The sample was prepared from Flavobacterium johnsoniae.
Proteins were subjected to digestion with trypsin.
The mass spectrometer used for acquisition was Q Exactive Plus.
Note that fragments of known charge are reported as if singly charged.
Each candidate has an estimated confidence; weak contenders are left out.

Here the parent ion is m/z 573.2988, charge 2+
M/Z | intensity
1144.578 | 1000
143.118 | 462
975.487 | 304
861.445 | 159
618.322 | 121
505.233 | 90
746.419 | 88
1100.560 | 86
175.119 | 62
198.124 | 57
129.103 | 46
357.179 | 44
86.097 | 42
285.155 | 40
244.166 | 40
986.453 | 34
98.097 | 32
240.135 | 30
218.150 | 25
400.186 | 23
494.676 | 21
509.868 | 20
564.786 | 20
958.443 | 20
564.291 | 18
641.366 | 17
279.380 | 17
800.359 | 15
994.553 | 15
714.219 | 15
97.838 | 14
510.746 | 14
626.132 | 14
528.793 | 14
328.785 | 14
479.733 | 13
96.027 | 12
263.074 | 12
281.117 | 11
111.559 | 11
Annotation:
y1 +R 175.119
y4 +SQD 505.233
y5 +L 618.322
y6 +K 746.419
y7 +D 861.445
y8 +N 975.487
b2 +(cam)-IN 285.155
b3 +D 400.186
b5 +KL 641.366
y8-NH3++ 479.733
a1 143.118
p-H2O++ 564.291
p-NH3++ 564.786
immonium L/I 86.097
Interpretation: (cam)-INDKLSQDR
How sure: 85%
Mods: carbamidomethylation on the N-terminus
Chemical formula: C46H80N16O18
Intensity explained: 47%
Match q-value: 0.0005
Neutral mass: 1144.583 Da